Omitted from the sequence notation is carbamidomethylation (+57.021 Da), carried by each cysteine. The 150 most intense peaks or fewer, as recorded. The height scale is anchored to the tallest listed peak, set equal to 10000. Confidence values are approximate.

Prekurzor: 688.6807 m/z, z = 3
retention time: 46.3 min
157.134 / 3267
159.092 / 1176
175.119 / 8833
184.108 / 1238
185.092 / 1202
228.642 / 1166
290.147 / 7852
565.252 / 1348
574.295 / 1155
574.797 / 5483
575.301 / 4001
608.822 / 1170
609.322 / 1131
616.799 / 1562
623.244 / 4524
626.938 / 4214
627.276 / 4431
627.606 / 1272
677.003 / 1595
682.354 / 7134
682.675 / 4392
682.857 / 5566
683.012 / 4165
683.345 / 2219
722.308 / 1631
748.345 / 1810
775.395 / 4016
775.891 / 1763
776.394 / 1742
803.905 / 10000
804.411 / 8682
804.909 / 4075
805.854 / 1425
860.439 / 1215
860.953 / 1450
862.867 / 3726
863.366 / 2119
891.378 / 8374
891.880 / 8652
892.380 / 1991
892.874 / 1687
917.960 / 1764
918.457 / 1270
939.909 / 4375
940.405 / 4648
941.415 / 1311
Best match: QTDLGWFSNQSGLEAVRR
Est. probability: 0.90
Modified residues: none
Elemental formula: C89H138N28O29
Theoretical neutral mass: 2063.0185 Da
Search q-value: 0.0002
Protein match: Phosphonates-binding protein (CCNA_00367, A0A0H3C4D8)
Residues: 86-103
Observed mass: 2063.020 Da
Order taken from the database: Q1-T2, S8-R17
Fragment matches:
  803.905 y14++
  175.119 y1
  804.411 y14++ isotope
  682.354 y12++
  682.857 y12++ isotope
  682.675 parent-H2O+++
  683.012 parent-H2O+++ isotope
  804.909 y14++ 2nd isotope
  775.395 y13++
  683.345 parent-H2O+++ 2nd isotope
  917.960 y16++
  775.891 y13++ isotope
  776.394 y13++ 2nd isotope
  918.457 y16++ isotope
  860.439 y15++
  159.092 immonium W
  608.822 y11++
  609.322 y11++ isotope

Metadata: Sample origin: Caulobacter vibrioides. Experimental condition: strain: NA1000 derivative; material: cells; extract: anti-FLAG co-immunoprecipitation after formaldehyde crosslinking. The sample was digested using trypsin. Acquisition details: instrument Q Exactive Plus, fragmentation HCD.